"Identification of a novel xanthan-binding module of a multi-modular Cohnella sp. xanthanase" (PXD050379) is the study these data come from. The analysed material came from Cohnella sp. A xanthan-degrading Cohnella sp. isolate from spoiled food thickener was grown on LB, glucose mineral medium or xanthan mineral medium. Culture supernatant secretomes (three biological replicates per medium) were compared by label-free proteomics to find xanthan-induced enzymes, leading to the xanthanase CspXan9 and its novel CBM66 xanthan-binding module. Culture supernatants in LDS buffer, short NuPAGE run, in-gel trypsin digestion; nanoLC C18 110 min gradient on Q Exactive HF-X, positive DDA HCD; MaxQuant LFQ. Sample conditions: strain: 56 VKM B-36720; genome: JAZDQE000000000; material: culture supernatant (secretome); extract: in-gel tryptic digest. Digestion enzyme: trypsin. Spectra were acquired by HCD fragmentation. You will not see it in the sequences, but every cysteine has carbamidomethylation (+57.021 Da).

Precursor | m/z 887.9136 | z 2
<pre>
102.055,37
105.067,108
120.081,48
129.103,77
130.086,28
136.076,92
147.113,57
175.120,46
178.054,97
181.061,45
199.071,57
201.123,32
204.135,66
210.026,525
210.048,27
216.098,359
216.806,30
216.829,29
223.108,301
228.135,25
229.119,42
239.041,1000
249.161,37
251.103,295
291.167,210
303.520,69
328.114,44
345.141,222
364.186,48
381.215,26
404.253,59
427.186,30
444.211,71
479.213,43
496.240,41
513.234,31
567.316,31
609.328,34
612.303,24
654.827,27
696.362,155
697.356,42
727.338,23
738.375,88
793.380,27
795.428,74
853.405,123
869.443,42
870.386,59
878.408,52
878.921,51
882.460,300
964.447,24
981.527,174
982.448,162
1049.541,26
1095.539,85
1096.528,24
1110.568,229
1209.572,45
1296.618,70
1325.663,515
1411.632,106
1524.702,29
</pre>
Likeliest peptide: SYLDSNLEDGNYISGK
Confidence in the match: 99%
Formula: C76H115N19O30; Calculated mass: 1773.8057 Da; Mass error: +3.9 ppm; Matched intensity: 32%; Bond coverage: 13 of 15; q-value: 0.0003; From protein: Glutamate synthase subunit beta (KB449_12025, A0ABT6THD1); Location: 277-292; Observed mass: 1773.813 Da
Ion assignments:
y1 +K 147.113
y2 +G 204.135
y3 +S 291.167
y4 +I 404.253
y5 +Y 567.316
y7 +GN 738.375
y8 +D 853.405
y9 +E 982.448
y10 +L 1095.539
y11 +N 1209.572
y12 +S 1296.618
y13 +D 1411.632
y14 +L 1524.702
b2 +SY 251.103
b3 +L 364.186
b4 +D 479.213
b7 +SNL 793.380
y1-18 129.103
y1-17 130.086
y9-18 964.447
a2 223.108
precursor-18^2 878.921
int. SNLE 444.211
Imm-E 102.055
Imm-Y 136.076